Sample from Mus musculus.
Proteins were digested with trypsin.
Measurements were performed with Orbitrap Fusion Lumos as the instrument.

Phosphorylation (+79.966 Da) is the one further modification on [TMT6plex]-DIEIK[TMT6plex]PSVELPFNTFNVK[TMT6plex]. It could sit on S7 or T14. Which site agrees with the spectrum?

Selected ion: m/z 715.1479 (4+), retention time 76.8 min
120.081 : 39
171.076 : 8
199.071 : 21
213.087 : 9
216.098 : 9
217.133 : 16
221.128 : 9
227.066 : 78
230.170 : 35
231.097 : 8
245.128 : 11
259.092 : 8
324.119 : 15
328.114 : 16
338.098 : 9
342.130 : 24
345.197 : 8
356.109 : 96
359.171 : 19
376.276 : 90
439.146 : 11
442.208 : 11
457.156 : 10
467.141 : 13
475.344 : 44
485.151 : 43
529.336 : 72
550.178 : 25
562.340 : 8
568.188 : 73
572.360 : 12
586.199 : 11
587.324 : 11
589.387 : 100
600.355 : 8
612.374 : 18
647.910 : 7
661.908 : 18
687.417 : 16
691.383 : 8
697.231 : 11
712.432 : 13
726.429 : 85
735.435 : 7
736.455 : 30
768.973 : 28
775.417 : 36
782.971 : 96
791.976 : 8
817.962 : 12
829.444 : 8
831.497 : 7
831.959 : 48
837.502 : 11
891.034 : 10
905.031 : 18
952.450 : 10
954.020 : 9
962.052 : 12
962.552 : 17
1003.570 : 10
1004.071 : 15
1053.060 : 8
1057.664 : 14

Modification at S7 explains b_9^2 at 775.417, b_10^2 at 831.959 and y_5 at 837.502; modification at T14 does not. The modification is placed on S7, which gives [TMT6plex]-DIEIK[TMT6plex]PS[Phospho]VELPFNTFNVK[TMT6plex].

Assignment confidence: 0.99
Identified fragments: 376.276 [y_1 +K[TMT6plex]] | 475.344 [y_2 +V] | 589.387 [y_3 +N] | 736.455 [y_4 +F] | 837.502 [y_5 +T] | 345.197 [b_1 +[TMT6plex]-D] | 587.324 [b_3 +IE] | 1057.664 [b_5 +IK[TMT6plex]] | 529.336 [b_5^2] | 775.417 [b_9^2] | 831.959 [b_10^2 +L] | 954.020 [b_12^2 +PF] | 572.360 [y_3-NH3] | 612.374 [b_7-H3PO4^2] | 661.908 [b_8-H3PO4^2] | 726.429 [b_9-H3PO4^2] | 782.971 [b_10-H3PO4^2] | 831.497 [b_11-H3PO4^2] | 905.031 [b_12-H3PO4^2] | 962.052 [b_13-H3PO4^2] | 1053.060 [b_14-NH3^2] | 216.098 [int. NT] | 217.133 [int. PF-CO] | 245.128 [int. PF] | 359.171 [int. PFN] | 120.081 [imm(F)] | 230.170 [whole tag] | 962.552 [b_13-H3PO4^2 M+1]